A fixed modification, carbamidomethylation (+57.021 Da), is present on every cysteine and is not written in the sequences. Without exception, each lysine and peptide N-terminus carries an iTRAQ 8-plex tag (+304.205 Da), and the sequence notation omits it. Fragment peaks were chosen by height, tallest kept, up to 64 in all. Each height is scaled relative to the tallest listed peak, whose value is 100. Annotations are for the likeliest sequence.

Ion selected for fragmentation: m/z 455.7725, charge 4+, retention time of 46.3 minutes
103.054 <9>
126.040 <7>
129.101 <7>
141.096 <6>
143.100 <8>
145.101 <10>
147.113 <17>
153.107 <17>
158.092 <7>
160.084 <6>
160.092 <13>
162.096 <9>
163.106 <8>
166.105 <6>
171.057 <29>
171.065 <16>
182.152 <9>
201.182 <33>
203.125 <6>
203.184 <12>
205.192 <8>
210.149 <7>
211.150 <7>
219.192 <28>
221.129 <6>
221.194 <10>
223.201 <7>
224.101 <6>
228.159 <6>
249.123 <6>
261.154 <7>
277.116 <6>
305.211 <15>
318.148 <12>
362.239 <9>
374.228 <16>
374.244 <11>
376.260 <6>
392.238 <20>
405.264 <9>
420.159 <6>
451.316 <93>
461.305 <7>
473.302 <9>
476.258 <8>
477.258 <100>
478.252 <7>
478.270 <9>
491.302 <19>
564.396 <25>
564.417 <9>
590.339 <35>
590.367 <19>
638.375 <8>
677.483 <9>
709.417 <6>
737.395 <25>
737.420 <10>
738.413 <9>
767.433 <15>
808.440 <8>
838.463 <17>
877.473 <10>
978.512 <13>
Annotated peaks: y1 +K 451.316, y2 +I 564.396, y3 +L 677.483, b1 +G 362.239, b2 +D 477.258, b3 +L 590.339, b4 +F 737.420, b5 +A 808.440, b6-H2O 877.473, b7-H2O 978.512, a4 709.417, FLI internal 374.244, whole tag 305.211
Proposed sequence: GDLFASTFLIK
Probability: 99%
Mods: only the fixed ones | Formula: C72[13C]14H138N18[15N]2O22 | Calculated mass: 1819.0705 Da | Precursor error: -5.3 ppm | Share of listed intensity explained: 38% | Backbone bonds with an ion: 8 of 10 | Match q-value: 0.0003 | Order taken from the database: S6-F8

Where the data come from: Sampled organism(s): Mus musculus. The sample: material: cultured fibroblast cells; time: 24 h treatment; medium: DMEM with 10% fetal bovine serum; mixed in run: normal NIH-3T3 and Ras-transformed NIH-3T3 cells treated with vehicle (DMSO), geldanamycin, PU-H71 or pochoxime A. Proteins were cut into peptides with trypsin. Spectra from TripleTOF 5600.